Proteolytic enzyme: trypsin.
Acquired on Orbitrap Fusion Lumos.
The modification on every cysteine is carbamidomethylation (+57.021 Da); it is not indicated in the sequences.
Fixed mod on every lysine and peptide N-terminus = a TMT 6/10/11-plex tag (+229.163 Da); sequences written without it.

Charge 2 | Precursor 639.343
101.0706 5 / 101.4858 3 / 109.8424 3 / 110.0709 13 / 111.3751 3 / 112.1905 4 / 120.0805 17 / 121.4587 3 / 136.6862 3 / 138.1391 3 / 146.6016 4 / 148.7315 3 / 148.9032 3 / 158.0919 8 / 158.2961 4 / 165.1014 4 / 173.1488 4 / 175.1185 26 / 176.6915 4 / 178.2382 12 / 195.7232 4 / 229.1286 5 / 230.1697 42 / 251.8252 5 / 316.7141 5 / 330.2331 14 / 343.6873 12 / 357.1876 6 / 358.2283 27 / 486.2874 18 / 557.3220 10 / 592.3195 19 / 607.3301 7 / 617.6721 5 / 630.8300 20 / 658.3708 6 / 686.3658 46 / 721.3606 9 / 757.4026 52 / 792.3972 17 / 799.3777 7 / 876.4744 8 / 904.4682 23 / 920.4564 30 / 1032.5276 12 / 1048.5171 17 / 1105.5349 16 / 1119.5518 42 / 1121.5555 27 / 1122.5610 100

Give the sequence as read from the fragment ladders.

Precursor (2+) at m/z 639.343: neutral mass 1276.671 Da.

y ions, from the C-terminus, starting at water plus a proton (19.018):
y1 175.1185: +156.1007 = R
y? 592.3195: +417.2010 = a gap, left open
y? 721.3606: +129.0411 = E
y? 792.3972: +71.0366 = A
y? 920.4564: +128.0592 = Q
From the final y ion to the whole peptide (MH+): 357.22 = Q with the terminal +229.16

The b series goes from the N-terminus, and its starting value is a proton (1.007):
b1 358.2283: +357.2210 = Q with the terminal +229.16
b2 486.2874: +128.0591 = Q
b3 557.3220: +71.0346 = A
b4 686.3658: +129.0438 = E
b5 757.4026: +71.0368 = A
b6 904.4682: +147.0656 = F
b7 1032.5276: +128.0594 = Q
Delta mass, final b ion to full peptide (MH+ minus water): 227.14 = a gap that could be A + R, or L/I + N, or Q + V

Joining the ladders at b 1032.5276 and y 175.1185: 71.04 = A

We match the spectrum to QQAEAFQAR, calculated mass 1276.673 Da.

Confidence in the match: 99%
Fragment annotation:
757.4026,b5
686.3658,b4
230.1697,intact tag
920.4564,y8
358.2283,b1
175.1185,y1
904.4682,b6
630.8300,precursor-17^2
592.3195,y5
486.2874,b2
792.3972,y7
120.0805,imm. F
330.2331,a1
1032.5276,b7
557.3220,b3
721.3606,y6
158.0919,y1-17
876.4744,a6
357.1876,y3-17
658.3708,a4
229.1286,y2-17
101.0706,imm. Q